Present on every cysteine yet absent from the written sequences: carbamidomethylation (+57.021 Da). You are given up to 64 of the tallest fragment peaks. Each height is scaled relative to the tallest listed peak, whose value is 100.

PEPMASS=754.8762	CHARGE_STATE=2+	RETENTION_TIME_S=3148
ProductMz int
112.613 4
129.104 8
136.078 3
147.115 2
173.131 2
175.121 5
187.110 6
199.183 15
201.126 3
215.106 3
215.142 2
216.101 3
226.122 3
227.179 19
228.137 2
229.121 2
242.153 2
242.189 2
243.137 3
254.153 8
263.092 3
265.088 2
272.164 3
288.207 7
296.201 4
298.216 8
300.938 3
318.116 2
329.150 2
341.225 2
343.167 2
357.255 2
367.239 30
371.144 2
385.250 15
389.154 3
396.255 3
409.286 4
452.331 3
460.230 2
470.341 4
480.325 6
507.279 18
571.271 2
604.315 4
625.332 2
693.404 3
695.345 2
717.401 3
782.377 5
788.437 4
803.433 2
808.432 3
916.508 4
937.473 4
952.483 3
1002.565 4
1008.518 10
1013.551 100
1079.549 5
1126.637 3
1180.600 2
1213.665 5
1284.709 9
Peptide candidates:
#1 DVNTAAEDLYELR	high
Mods: none | Error: +14.8 ppm | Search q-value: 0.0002 | Taxon: Brochothrix thermosphacta | Precursor neutral mass: 1507.738 Da | Order not fixed by the main ion series: D1-V2, L9-E11
Fragment assignments: y1 = 175.121 | y2 = 288.207 | y5 = 693.404 | y6 = 808.432 | y7 = 937.473 | y8 = 1008.518 | y9 = 1079.549 | y10 = 1180.600 | b2 = 215.106 | b3 = 329.150 | y7-H2O++ = 460.230 | a2 = 187.110 | immonium Y = 136.078

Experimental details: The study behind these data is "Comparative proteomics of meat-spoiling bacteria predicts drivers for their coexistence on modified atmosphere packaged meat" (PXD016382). Sample conditions: material: bacterial cells; medium: meat simulation medium; time: exponential growth phase. The proteins underwent trypsin digestion. Instrument: Q Exactive HF-X; fragmentation: HCD.